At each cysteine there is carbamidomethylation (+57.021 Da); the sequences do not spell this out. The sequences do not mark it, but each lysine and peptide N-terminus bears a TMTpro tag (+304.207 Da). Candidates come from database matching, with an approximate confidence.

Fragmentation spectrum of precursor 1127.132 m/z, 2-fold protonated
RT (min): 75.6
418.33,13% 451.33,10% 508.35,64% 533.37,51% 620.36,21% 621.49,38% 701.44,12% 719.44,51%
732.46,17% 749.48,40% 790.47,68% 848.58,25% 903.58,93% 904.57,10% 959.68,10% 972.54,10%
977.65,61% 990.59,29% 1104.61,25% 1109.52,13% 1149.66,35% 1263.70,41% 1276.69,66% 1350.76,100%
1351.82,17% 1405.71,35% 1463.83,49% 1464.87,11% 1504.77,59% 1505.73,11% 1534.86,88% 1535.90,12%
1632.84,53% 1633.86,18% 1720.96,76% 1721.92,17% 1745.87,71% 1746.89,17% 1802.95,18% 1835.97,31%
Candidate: IDSVALSNGDEVQIGK
Chance of being right: 99%
Chemical formula: C85[13C]14H167N21[15N]4O33
Cleavages seen: 14 of 15
Protein match: FHA domain-containing protein (KY5_1113c, A0A291Q319)
Position in protein: 150-165
Organism: Streptomyces formicae
Neutral mass: 2252.249 Da
Fragment matches:
m/z 451.33: y1
m/z 508.35: y2
m/z 621.49: y3
m/z 749.48: y4
m/z 848.58: y5
m/z 977.65: y6
m/z 1149.66: y8
m/z 1263.70: y9
m/z 1350.76: y10
m/z 1463.83: y11
m/z 1534.86: y12
m/z 1720.96: y14
m/z 1835.97: y15
m/z 418.33: b1
m/z 533.37: b2
m/z 620.36: b3
m/z 719.44: b4
m/z 790.47: b5
m/z 903.58: b6
m/z 990.59: b7
m/z 1104.61: b8
m/z 1276.69: b10
m/z 1405.71: b11
m/z 1504.77: b12
m/z 1632.84: b13
m/z 1745.87: b14
m/z 1802.95: b15
m/z 959.68: y6-H2O
m/z 701.44: b4-H2O
m/z 972.54: b7-H2O
m/z 732.46: y4-NH3 or y11^2
m/z 904.57: b6 isotope
m/z 1351.82: y10 isotope
m/z 1464.87: y11 isotope
m/z 1505.73: b12 isotope
m/z 1535.90: y12 isotope
m/z 1721.92: y14 isotope
m/z 1746.89: b14 isotope

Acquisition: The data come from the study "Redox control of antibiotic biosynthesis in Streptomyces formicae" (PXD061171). The sample was obtained from Streptomyces formicae. Conditions of this sample: material: whole-cell biomass; medium: SFM agar; time: 5 days growth. Digested with trypsin. Run on Orbitrap Eclipse, fragmented with CID. MS2 resolution: low (0.5 m/z tolerance).